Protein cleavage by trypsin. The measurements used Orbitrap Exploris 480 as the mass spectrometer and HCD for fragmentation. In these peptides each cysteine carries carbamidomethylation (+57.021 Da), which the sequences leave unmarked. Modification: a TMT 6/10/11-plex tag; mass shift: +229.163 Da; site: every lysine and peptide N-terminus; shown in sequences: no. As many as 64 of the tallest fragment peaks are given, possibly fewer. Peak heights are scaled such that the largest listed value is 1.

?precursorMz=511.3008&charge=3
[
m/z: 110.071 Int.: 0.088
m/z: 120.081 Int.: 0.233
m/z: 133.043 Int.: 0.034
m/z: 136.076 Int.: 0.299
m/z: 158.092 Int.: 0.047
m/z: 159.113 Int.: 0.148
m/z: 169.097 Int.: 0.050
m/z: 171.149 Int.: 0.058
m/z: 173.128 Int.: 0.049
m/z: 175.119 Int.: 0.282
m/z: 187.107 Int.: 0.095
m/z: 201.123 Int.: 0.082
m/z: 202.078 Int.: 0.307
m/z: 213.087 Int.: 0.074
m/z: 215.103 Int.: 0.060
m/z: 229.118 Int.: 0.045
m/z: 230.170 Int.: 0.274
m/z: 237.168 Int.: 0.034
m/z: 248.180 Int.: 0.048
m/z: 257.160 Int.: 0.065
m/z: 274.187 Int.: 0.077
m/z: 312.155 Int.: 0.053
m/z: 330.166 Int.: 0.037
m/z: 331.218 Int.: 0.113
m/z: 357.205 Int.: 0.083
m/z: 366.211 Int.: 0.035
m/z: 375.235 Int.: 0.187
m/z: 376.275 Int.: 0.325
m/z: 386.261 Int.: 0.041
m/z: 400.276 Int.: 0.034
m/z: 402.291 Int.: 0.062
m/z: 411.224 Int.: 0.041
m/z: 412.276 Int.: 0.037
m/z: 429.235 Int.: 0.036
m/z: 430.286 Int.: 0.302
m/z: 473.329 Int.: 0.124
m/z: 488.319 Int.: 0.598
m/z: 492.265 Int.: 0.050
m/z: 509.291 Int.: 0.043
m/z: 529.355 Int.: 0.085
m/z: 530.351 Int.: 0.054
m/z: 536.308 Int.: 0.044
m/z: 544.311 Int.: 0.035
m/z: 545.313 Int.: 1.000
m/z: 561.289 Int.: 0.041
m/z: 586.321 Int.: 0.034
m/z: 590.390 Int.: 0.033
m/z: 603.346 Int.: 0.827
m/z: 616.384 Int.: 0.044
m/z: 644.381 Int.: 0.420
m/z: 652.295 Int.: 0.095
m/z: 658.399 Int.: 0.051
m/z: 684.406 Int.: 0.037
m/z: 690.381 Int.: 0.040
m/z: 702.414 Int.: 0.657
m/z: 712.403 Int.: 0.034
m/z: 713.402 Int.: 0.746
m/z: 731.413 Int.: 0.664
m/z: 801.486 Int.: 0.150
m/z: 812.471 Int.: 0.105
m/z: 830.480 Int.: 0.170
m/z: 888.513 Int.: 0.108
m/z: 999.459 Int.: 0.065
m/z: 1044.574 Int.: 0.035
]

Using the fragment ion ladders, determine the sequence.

Charge 3+ and m/z 511.3008 put the neutral mass of the precursor at 1530.881 Da.

y series, read from the C-terminus, starting from water plus a proton (19.018):
y1 175.119: +156.101 = R
y2 274.187: +99.068 = V
y3 375.235: +101.048 = T
y4 488.319: +113.084 = L/I
y5 603.346: +115.027 = D
y6 702.414: +99.068 = V
y7 801.486: +99.072 = V
y8 888.513: +87.027 = S
Intact peptide (MH+) less the final y ion: 643.37 = a stretch of undetermined residues

Take a proton (1.007) as the start and read the b series from the N-terminus:
b1 331.218: +330.211 = T with the terminal +229.16
b2 430.286: +99.068 = V
b3 545.313: +115.027 = D
b4 644.381: +99.068 = V
b5 731.413: +87.032 = S
b6 830.480: +99.067 = V
b8 1044.574: +214.094 = possibly D + V

Record: peptide TVDVSVVDLTVR, matched; mass 1530.882 Da, calculated. The ladders do not distinguish L from I.

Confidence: 99%
Peak identities: 175.119 = y1, 274.187 = y2, 375.235 = y3, 488.319 = y4, 603.346 = y5, 702.414 = y6, 801.486 = y7, 888.513 = y8, 331.218 = b1, 430.286 = b2, 545.313 = b3, 644.381 = b4, 731.413 = b5, 830.480 = b6, 1044.574 = b8, 158.092 = y1-NH3, 257.160 = y2-NH3, 586.321 = y5-NH3, 684.406 = y6-H2O, 412.276 = b2-H2O, 713.402 = b5-H2O, 812.471 = b6-H2O, 402.291 = a2, 616.384 = a4, 159.113 = int VS-CO, 169.097 = int VS-H2O, 173.128 = int TV-CO, 187.107 = int VS, 201.123 = int TV, 215.103 = int VD, 229.118 = int DL, 312.155 = int DLT-H2O, 330.166 = int DLT, 429.235 = int VDLT, 230.170 = cleaved tag